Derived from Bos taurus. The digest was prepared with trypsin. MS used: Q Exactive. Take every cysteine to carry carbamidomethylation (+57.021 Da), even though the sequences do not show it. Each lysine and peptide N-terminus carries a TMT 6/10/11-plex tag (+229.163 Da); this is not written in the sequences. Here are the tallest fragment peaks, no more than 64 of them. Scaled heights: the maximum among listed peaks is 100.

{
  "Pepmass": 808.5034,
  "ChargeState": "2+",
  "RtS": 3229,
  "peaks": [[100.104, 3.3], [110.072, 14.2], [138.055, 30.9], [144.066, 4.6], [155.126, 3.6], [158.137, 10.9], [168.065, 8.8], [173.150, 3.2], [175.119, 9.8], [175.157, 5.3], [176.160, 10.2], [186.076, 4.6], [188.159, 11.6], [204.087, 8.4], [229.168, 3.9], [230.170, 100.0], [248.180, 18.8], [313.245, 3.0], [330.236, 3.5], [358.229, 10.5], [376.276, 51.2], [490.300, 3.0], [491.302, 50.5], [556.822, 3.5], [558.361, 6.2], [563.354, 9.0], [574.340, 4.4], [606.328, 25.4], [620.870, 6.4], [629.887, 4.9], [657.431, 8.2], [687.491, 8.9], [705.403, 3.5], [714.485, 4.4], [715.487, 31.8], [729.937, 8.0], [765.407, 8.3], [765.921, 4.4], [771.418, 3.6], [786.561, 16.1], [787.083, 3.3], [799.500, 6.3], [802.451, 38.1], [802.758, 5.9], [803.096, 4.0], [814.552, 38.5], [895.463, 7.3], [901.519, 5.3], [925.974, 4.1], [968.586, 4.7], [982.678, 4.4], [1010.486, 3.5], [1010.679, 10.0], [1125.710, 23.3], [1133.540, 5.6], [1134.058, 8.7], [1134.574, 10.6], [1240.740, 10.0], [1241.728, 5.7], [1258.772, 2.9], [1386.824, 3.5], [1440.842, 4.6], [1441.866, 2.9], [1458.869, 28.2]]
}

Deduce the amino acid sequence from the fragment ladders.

The 2+ precursor ion, m/z 808.5034, has neutral mass 1614.992 Da.

y ions, from the C-terminus, starting at water plus a proton (19.018):
y1 376.276: +357.258 = K(+229.16)
y2 491.302: +115.026 = D
y3 606.328: +115.026 = a mass that would fit D
y4 705.403: +99.075 = V
y5 802.451: +97.048 = P
y6 901.519: +99.068 = V
y7 1258.772: +357.253 = K(+229.16)
Last y ion to MH+: 357.23 = Q with the terminal +229.16

From the N-terminus, the b series, with one proton (1.007) as its origin:
b1 358.229: +357.222 = Q with the terminal +229.16
b2 715.487: +357.258 = K(+229.16)
b3 814.552: +99.065 = V
b5 1010.679: +196.127 = a gap consistent with P + V
b6 1125.710: +115.031 = a mass that would fit D
b7 1240.740: +115.030 = D
Whole peptide (MH+, less water) minus the last b ion: 357.25 = K(+229.16)

Reading, N- to C-terminus: QKVPV(115.031 Da)DK (unresolved stretches are given as masses).

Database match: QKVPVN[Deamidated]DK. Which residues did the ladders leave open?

N[Deamidated] accounts for the 115.031 gap (calc. 115.027).
Peptide mass: 1614.991 Da (calculated).

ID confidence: 0.99
Labelled peaks: tag ion = 230.17; a1 = 330.24; b1 = 358.23; y1 = 376.28; y2 = 491.30; b6 2+ = 563.35; y3 = 606.33; b7 2+ = 620.87; y7 2+ = 629.89; a2 = 687.49; y4 = 705.40; b2 = 715.49; a3 = 786.56; precursor-H2O 2+ = 799.50; y5 = 802.45; b3 = 814.55; y6 = 901.52; a5 = 982.68; b5 = 1010.68; b6 = 1125.71; b7 = 1240.74; y7 = 1258.77